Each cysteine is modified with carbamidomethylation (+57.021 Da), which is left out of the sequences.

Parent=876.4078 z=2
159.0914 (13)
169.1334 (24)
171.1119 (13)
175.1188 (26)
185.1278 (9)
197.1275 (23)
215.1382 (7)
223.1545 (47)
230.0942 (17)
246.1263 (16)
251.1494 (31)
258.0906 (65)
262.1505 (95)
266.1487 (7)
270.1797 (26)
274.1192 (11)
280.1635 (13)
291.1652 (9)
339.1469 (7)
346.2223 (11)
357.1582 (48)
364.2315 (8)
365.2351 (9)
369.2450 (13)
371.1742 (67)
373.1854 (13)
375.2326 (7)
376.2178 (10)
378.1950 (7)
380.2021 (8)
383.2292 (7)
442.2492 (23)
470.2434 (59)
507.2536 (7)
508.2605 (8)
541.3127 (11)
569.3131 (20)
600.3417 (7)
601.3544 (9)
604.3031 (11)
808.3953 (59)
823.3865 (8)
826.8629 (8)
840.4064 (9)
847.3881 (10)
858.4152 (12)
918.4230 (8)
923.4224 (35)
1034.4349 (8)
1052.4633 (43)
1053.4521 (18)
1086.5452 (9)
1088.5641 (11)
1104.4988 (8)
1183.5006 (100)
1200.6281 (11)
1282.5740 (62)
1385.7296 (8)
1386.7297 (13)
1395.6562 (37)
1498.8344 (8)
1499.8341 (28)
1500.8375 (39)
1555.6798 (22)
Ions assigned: [(1183.5006, "y_11"), (262.1505, "y_2"), (371.1742, "internal PCL"), (258.0906, "internal PC"), (1282.5740, "y_12"), (808.3953, "y_8"), (470.2434, "b_4"), (357.1582, "b_3"), (1052.4633, "y_10"), (1395.6562, "y_13"), (923.4224, "y_9"), (175.1188, "y_1"), (169.1334, "a_2"), (197.1275, "b_2"), (442.2492, "a_4"), (1555.6798, "y_14"), (569.3131, "b_5"), (230.0942, "internal PC-28"), (246.1263, "internal CL-28"), (171.1119, "internal AV"), (541.3127, "a_5"), (274.1192, "internal CL"), (339.1469, "b_3-18")]
Peptide: VPCLVMEDGGAVFDSR, probability 0.99
PTMs: only the fixed ones; Molecular formula: C74H118N20O25S2; Calculated mass: 1750.8018 Da; Mass error: -0.5 ppm; Explained intensity: 63%; Bond coverage: 9 of 15; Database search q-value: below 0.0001; Source protein: Glutathione S-transferase (gst-1, Q1LJ46); Taxon: Cupriavidus metallidurans; Measured neutral mass: 1750.801 Da; Residues whose order the peaks leave open: V1-P2, G9-D14

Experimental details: Origin (species): Cupriavidus metallidurans CH34. The sample: medium: Tris-buffered mineral salt medium with sodium gluconate. Proteins were digested with trypsin. These are HCD spectra acquired on Orbitrap Exploris 480.